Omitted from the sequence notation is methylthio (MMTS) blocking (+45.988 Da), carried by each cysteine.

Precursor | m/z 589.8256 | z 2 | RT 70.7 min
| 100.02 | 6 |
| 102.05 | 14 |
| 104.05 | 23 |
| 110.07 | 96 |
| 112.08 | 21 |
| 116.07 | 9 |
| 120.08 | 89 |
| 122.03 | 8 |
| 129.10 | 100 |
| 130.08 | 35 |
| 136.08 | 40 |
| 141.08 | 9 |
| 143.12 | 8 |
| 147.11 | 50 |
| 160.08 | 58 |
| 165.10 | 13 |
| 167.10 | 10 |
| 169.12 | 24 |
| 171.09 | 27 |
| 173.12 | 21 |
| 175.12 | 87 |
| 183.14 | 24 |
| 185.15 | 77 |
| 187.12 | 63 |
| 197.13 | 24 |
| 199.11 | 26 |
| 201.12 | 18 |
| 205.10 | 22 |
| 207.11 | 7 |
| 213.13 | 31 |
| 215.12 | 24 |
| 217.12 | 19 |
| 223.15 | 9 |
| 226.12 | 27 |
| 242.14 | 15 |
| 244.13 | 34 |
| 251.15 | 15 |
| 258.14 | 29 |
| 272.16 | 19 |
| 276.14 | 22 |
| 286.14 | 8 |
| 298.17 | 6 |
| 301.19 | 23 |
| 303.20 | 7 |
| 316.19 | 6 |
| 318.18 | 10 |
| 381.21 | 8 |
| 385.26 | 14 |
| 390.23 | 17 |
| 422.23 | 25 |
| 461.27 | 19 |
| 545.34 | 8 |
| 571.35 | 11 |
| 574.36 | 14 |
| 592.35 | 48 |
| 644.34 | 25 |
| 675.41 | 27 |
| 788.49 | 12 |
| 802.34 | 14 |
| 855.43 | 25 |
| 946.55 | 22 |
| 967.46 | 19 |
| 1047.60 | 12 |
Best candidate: MTGTLTIAGVSK (0.90)
Mods: none | Chemical formula: C50H91N13O17S | Theoretical neutral mass: 1177.6377 Da | Precursor error: -0.9 ppm | Matched intensity: 12% | Bond coverage: 7 of 11 | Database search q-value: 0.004
Interpreted peaks: 390.23 -> y4; 461.27 -> y5; 574.36 -> y6; 675.41 -> y7; 788.49 -> y8; 946.55 -> y10; 1047.60 -> y11; 217.12 -> y2-NH3; 316.19 -> y3-NH3; 205.10 -> a2; 104.05 -> imm. M

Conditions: This sample is of Campylobacter jejuni subsp. jejuni 81116 origin. Sample conditions: strain: 81116; genome: CP000814; material: cells; extract: periplasmic proteins (osmotic shock, TCA precipitation); medium: BHI with 5% fetal bovine serum; time: 16-18 h; setting: microaerobic, 37 °C. The digesting enzyme was trypsin. What were the spectra measured on? Q Exactive.